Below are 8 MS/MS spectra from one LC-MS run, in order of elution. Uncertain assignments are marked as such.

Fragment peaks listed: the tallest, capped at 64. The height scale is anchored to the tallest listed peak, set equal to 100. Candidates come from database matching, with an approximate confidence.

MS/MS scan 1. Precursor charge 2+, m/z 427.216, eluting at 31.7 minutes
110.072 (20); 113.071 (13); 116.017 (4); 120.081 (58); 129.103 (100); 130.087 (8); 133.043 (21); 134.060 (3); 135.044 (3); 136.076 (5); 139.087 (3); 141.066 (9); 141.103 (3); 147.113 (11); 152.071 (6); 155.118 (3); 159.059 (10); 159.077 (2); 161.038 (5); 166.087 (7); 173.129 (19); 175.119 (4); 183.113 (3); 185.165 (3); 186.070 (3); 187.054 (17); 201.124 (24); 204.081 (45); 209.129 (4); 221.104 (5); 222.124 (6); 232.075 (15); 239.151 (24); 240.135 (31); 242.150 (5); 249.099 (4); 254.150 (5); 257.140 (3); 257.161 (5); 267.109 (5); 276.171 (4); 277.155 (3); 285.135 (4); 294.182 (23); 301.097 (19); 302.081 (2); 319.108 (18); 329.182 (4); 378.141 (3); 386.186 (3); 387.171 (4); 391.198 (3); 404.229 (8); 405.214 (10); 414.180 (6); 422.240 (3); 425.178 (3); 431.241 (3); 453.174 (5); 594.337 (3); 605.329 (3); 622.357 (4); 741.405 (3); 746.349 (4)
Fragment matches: {"imm. F": 120.08, "a2": 204.08, "y2": 294.18, "a1": 133.04, "b3-H2O": 301.10, "b3": 319.11, "b2": 232.08, "y3-NH3": 405.21, "y3-H2O": 404.23, "y1": 166.09, "b4-H2O": 414.18, "SIQ internal": 329.18, "y5": 622.36, "y2-H2O": 276.17, "y2-NH3": 277.16, "y3": 422.24, "y5-NH3": 605.33}
ID: C(cam)ASIQKF
Assignment confidence: toss-up
Could also be: C(cam)ASLQKF [toss-up]
Leucine and isoleucine cannot be told apart here.

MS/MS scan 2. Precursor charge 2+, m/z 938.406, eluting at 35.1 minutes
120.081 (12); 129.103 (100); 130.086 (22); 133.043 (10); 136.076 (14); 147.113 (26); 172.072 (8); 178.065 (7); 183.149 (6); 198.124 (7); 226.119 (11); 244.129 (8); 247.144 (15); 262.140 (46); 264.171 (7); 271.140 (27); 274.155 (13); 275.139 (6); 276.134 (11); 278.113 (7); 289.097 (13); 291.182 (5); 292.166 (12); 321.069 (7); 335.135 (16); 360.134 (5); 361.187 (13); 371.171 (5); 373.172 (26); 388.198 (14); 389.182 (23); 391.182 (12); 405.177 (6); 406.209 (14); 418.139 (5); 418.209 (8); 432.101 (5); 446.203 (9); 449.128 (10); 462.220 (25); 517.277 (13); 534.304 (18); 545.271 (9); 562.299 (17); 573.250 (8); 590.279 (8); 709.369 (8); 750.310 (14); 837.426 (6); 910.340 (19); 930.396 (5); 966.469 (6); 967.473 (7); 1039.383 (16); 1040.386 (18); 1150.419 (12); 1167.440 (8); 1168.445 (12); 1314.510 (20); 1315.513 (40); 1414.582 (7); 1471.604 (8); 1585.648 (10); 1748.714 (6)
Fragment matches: {"y1-H2O": 129.10, "y2": 262.14, "NGV internal": 271.14, "y1": 147.11, "y3-H2O": 373.17, "y4": 462.22, "b3-NH3": 389.18, "y1-NH3": 130.09, "y10": 1314.51, "y7": 910.34, "y8 iso1": 1040.39, "a5": 534.30, "b5": 562.30, "y8": 1039.38, "YNG internal": 335.14, "VF internal": 247.14, "imm. Y": 136.08, "b3-H2O": 388.20, "y6": 750.31, "b3": 406.21, "C(cam)Q internal": 289.10, "b2-H2O": 274.16, "y3": 391.18, "b2": 292.17, "imm. F": 120.08, "y9-NH3": 1150.42, "FQ internal": 276.13, "C(cam)C(cam)Q internal": 449.13, "imm. C(cam)": 133.04, "b5-NH3": 545.27, "b4-NH3": 446.20, "NGVF internal": 418.21, "y5-NH3": 573.25, "b6": 709.37, "NG internal": 172.07, "y5": 590.28, "y2-H2O": 244.13, "y9": 1167.44, "a2": 264.17, "C(cam)C(cam) internal": 321.07, "YN internal": 278.11, "b11": 1414.58, "b2-NH3": 275.14, "FQE internal": 405.18, "b7": 837.43, "b8": 966.47, "QEC(cam) internal": 418.14, "C(cam)QA internal": 360.13}
ID: KYNGVFQEC(cam)C(cam)QAEDK
Assignment confidence: near certain
Protein match: Albumin (ALB, P02769); Taxon: Bos taurus

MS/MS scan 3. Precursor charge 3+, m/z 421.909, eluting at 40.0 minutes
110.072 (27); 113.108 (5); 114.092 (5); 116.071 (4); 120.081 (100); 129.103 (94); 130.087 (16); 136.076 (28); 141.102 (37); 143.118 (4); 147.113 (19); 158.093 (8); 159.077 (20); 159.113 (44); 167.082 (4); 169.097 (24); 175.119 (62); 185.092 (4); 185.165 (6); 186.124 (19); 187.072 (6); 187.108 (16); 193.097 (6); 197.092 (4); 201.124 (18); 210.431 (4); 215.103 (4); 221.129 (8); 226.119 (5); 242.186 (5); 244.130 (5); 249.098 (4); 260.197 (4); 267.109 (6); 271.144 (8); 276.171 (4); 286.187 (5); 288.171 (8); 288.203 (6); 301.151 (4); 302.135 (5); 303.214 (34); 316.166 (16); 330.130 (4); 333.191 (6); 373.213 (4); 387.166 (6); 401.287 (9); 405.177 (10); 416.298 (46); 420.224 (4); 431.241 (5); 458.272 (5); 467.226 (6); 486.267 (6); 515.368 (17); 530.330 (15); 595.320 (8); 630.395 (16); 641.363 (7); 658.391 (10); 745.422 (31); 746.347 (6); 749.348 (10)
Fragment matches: {"imm. F": 120.08, "y1": 175.12, "y3": 416.30, "y2": 303.21, "y6": 745.42, "y4": 515.37, "y5": 630.40, "b2-NH3": 316.17, "b6": 749.35, "y1-NH3": 158.09, "b2": 333.19, "y2-NH3": 286.19, "SVD internal": 302.14, "b3": 420.22, "VDD internal": 330.13, "y6(2+)": 373.21}
ID: FK(cam)SVDDVIKR
Assignment confidence: toss-up
Could also be: (cam)-FKSVDDVIKR [long shot]
The fragments leave the site open.

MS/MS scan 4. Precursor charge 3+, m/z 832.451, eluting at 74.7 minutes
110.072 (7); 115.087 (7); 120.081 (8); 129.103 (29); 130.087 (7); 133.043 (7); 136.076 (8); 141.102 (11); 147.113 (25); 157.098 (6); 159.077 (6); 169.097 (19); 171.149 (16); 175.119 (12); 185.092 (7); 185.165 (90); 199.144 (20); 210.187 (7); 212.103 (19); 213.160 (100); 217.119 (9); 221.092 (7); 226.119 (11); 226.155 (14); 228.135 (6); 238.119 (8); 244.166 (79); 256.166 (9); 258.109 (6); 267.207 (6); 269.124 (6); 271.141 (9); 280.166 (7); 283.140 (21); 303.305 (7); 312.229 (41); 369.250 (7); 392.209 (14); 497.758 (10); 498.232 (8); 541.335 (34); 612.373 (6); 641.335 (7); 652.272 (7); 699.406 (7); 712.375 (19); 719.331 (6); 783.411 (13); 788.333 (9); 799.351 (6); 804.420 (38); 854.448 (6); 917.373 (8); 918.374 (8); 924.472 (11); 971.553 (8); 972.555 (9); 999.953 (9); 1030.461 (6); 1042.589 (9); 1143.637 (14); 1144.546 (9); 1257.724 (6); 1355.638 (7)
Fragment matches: {"b2": 213.16, "a2": 185.17, "y2": 244.17, "b3": 312.23, "y5": 541.34, "y1-H2O": 129.10, "y1": 147.11, "NPA internal": 283.14, "VV internal": 199.14, "PA internal": 169.10, "NP internal": 212.10, "VV-CO internal": 171.15, "y2-H2O": 226.16, "y11": 1143.64, "PA-CO internal": 141.10, "y10": 1042.59, "y9 iso1": 972.56, "VVG internal": 256.17, "VGN internal": 271.14, "PANTN internal": 498.23, "y9": 971.55, "PS internal": 185.09, "y7": 699.41, "imm. C(cam)": 133.04, "y1-NH3": 130.09, "IVVG internal": 369.25, "VG internal": 157.10, "y6": 612.37, "AS internal": 159.08, "GNP internal": 269.12}
ID: VIVVGNPANTNC(cam)LTASK(cam)SAPSIPK
Assignment confidence: toss-up

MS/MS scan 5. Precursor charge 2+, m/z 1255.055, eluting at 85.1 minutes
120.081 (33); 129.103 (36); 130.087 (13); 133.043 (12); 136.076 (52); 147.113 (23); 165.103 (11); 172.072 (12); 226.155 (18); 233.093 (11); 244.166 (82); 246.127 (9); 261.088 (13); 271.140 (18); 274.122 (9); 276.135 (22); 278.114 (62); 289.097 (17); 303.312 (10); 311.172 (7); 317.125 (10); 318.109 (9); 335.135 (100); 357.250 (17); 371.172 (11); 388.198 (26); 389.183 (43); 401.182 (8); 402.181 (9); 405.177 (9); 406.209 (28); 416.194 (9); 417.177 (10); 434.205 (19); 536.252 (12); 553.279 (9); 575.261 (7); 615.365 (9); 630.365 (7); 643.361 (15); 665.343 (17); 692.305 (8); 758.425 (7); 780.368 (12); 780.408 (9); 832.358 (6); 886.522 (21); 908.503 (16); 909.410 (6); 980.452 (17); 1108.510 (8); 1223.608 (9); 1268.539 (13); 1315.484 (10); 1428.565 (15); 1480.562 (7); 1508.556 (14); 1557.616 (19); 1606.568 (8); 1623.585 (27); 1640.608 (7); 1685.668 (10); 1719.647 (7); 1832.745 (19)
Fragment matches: {"b3": 335.14, "y2": 244.17, "b2": 278.11, "imm. Y": 136.08, "y1-H2O": 129.10, "imm. F": 120.08, "a4": 406.21, "b13": 1623.59, "y1": 147.11, "FQ internal": 276.14, "y8": 886.52, "b4": 434.21, "y2-H2O": 226.16, "NGV internal": 271.14, "y3": 357.25, "C(cam)Q internal": 289.10, "b2-NH3": 261.09, "y1-NH3": 130.09, "imm. C(cam)": 133.04, "NG internal": 172.07, "b4-NH3": 417.18, "b3-H2O": 317.13, "C(cam)L-CO internal": 246.13, "b3-NH3": 318.11, "b4-H2O": 416.19, "y11": 1223.61, "C(cam)L internal": 274.12, "GAC(cam)L internal": 402.18, "FQE internal": 405.18, "b6-NH3": 692.31, "b13-NH3": 1606.57, "y5": 630.37, "y7": 758.43}
ID: YNGVFQEC(cam)C(cam)QAEDKGAC(cam)LLPK with a sodium ion in place of a proton (+21.982 Da); the site is not settled
Assignment confidence: very likely
Protein match: Albumin (ALB, P02769); Taxon: Bos taurus

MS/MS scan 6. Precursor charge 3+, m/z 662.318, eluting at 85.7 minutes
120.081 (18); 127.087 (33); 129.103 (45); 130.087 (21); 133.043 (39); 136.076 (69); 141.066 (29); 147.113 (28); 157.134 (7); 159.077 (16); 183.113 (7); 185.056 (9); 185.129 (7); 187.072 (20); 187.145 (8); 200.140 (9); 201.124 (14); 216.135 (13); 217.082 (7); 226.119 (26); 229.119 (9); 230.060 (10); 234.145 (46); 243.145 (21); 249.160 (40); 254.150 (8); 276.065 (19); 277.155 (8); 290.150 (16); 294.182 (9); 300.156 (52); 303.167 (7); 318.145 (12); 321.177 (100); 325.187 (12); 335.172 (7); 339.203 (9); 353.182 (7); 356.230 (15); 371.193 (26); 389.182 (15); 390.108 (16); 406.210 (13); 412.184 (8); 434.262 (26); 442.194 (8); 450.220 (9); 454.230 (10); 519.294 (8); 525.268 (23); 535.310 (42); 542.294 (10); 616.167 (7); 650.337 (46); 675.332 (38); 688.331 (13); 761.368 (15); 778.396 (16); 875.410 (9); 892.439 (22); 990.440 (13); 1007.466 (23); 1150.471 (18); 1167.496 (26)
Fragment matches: nothing assigned
ID: none found

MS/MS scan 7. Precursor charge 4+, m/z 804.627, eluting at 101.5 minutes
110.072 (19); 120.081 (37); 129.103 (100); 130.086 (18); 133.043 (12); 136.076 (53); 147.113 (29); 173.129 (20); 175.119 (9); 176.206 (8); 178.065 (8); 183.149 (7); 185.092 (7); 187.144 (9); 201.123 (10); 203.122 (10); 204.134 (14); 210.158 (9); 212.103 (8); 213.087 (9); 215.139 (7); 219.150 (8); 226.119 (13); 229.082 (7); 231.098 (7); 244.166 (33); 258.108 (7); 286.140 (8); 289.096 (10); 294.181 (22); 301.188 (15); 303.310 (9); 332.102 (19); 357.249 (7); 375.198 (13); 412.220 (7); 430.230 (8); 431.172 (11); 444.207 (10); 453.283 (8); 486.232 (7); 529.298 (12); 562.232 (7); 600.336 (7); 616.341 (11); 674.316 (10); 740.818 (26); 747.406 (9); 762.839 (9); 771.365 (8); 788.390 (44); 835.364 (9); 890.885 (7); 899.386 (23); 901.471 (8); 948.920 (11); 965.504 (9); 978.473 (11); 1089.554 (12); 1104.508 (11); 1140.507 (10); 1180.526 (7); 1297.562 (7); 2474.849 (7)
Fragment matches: {"y1-H2O": 129.10, "y8": 788.39, "y1": 147.11, "b16(2+)": 899.39, "b2": 332.10, "imm. H": 110.07, "y1-NH3": 130.09, "y2": 204.13, "y4": 375.20, "imm. C(cam)": 133.04, "y11": 1089.55, "b17(2+)": 948.92, "y6": 616.34, "b3": 431.17, "b13(2+)": 762.84, "y9": 901.47, "y8-NH3": 771.37, "GEV internal": 286.14, "b10": 1180.53, "y5-NH3": 486.23}
ID: (cam)-C(cam)NVSSLHTSHC(cam)LASGEVMVSTLGDLQGNGK
Assignment confidence: long shot

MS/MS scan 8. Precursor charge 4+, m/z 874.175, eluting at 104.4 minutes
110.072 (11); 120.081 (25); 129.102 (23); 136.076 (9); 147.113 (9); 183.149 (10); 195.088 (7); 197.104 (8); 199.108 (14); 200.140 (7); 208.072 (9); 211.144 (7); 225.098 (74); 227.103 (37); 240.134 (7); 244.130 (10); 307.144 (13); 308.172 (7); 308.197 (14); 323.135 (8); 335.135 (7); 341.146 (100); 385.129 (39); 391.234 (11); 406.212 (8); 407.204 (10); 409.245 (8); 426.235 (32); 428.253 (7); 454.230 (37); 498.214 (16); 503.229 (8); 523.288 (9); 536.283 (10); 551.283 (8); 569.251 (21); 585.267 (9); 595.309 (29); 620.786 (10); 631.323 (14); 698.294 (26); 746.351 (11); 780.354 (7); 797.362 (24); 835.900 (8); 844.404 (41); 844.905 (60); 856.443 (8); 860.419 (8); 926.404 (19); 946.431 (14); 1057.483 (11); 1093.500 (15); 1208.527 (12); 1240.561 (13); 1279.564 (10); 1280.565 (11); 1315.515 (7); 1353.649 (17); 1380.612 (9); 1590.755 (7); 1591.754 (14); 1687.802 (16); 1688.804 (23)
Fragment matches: {"PEN internal": 341.15, "b2": 225.10, "y15(2+) iso1": 844.91, "y15(2+)": 844.40, "b3": 385.13, "PE internal": 227.10, "IPEN internal": 454.23, "PPLTAD internal": 595.31, "b6": 698.29, "imm. F": 120.08, "b7": 797.36, "y15 iso1": 1688.80, "y1-H2O": 129.10, "b5": 569.25, "b8": 926.40, "b12": 1353.65, "y15": 1687.80, "b4": 498.21, "y9": 1093.50, "y5": 631.32, "y8": 946.43, "PE-CO internal": 199.11, "LPP internal": 308.20, "y2": 307.14, "b11": 1240.56, "y10": 1208.53, "imm. H": 110.07, "y6": 746.35, "y11 iso1": 1280.57, "y11": 1279.56, "IP-CO internal": 183.15, "b11(2+)": 620.79, "KD internal": 244.13, "y12": 1380.61, "b10(2+)": 585.27, "y1": 147.11, "y3": 406.21, "PENLP internal": 551.28, "PPLT internal": 409.25, "y4": 503.23, "a2": 197.10, "PEN-H2O internal": 323.14, "y14": 1590.76, "IP internal": 211.14, "KDAI internal": 428.25}
ID: SHC(cam)IAEVEKDAIPENLPPLTADFAEDKD(-h2o)VC(cam)K
Assignment confidence: very likely
Protein match: Albumin (ALB, P02769); Taxon: Bos taurus

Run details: Source organism: Mus musculus. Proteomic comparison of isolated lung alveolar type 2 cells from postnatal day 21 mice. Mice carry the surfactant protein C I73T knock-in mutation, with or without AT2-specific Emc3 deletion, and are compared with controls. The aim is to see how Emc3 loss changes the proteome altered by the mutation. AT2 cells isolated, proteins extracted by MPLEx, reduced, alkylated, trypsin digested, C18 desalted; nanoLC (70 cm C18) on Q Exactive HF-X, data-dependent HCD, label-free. Conditions of this sample: strain: C57BL/6J; material: isolated lung alveolar type 2 cells; genotype: Sftpc I73T knock-in with Emc3 deletion in AT2 cells (I73T/CreERT;Emc3 flox/flox). Peptides were produced with trypsin as the protease. Peptides were fragmented with HCD.